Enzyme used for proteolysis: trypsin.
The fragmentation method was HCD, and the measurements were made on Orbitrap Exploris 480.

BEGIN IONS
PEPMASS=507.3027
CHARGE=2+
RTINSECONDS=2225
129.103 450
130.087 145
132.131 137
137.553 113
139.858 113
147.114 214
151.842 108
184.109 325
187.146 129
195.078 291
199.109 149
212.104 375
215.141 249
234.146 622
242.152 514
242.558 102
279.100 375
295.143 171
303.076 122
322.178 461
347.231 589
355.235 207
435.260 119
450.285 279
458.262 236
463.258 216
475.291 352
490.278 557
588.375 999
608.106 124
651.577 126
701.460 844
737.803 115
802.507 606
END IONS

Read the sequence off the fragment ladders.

The neutral mass is 1012.591 Da for the 2+ precursor at m/z 507.3027.

y-ion series, C-terminus onward, starting at 19.018 (water plus a proton):
y1 147.114: +128.096 = K
y2 234.146: +87.032 = S
y3 347.231: +113.085 = L/I
y4 475.291: +128.060 = Q
y5 588.375: +113.084 = L/I
y6 701.460: +113.085 = L/I
y7 802.507: +101.047 = T
Beyond the last y ion, up to the whole peptide (MH+): 211.09 = possibly N + P (order not shown)

Result: (211.09 Da)TLLQLSK, incomplete where a mass is shown. Mass does not tell L from I, so L stands for either.

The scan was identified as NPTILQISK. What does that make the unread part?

211.09 Da is NP, whose residues add up to 211.096.
Calculated mass 1012.592 Da; observed 1012.591 Da.

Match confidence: 99%
Peaks accounted for: 129.10 y(1)-H2O, 130.09 y(1)-NH3, 147.11 y(1), 184.11 a(2), 187.15 internal-TI-CO, 195.08 b(2)-NH3, 199.11 internal-PT, 212.10 b(2), 215.14 internal-TI, 234.15 y(2), 242.15 internal-LQ, 295.14 b(3)-H2O, 347.23 y(3), 355.24 internal-ILQ, 450.29 y(8)++, 458.26 y(4)-NH3, 475.29 y(4), 588.38 y(5), 701.46 y(6), 802.51 y(7)